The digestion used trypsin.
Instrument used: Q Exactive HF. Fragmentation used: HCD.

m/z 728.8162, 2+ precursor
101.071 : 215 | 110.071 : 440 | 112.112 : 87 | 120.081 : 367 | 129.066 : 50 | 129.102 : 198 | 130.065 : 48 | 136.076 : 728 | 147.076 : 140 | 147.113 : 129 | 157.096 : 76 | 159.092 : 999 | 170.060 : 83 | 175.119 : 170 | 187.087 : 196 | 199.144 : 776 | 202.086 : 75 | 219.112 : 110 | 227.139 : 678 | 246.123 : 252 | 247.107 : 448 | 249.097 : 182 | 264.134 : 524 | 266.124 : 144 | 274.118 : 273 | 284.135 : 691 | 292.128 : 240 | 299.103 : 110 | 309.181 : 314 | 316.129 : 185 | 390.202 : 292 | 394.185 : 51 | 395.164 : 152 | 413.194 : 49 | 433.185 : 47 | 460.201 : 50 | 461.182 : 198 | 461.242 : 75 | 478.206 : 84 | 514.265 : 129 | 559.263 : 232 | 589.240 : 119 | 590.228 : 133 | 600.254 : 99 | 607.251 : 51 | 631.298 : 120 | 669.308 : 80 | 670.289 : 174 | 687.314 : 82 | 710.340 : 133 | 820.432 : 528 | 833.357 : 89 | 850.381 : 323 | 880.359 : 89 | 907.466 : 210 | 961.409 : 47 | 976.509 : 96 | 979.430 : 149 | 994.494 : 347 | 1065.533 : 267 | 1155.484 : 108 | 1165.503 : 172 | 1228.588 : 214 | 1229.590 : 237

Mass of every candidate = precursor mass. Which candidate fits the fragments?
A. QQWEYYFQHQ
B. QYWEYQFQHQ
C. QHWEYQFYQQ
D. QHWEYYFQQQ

Selected: B, QYWEYQFQHQ. Looking at matched b and y ions, we get 3 for A, 10 for B, 2 for C and 2 for D.

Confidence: 99%
Ions assigned:
101.07 a1
110.07 Imm-H
120.08 Imm-F
129.07 y1-H2O
136.08 Imm-Y
147.08 y1
159.09 Imm-W
264.13 a2
266.12 y2-H2O
274.12 b2-H2O
284.14 y2
292.13 b2
316.13 int WE
394.19 y3-H2O
395.16 y3-NH3
413.19 int FQH
460.20 b3-H2O
461.18 b3-NH3
478.21 b3
559.26 y4
589.24 b4-H2O
590.23 b4-NH3
607.25 b4
670.29 y5-NH3
687.31 y5
833.36 y6-NH3
850.38 y6
880.36 b6-H2O
961.41 y7-H2O
979.43 y7
1155.48 b8-H2O
1165.50 y8